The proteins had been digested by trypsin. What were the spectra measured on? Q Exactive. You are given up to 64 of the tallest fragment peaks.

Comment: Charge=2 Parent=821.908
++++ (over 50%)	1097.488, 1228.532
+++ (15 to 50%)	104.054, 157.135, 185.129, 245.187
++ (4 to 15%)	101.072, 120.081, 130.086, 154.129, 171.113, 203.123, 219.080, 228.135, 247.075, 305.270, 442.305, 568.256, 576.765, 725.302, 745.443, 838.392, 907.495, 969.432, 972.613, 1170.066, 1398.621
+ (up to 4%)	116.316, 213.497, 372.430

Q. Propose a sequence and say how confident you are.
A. DMVQNHIMQMVALL
Assignment confidence: confident
Next best: nothing close

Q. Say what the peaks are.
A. y2 245.187 | b2 247.075 | b6 725.302 | b7 838.392 | b8 969.432 | b9 1097.488 | b10 1228.532 | a2 219.080 | int. AL-CO 157.135 | int. VA 171.113 | int. AL 185.129 | int. VQ 228.135 | imm(Q) 101.072 | imm(M) 104.054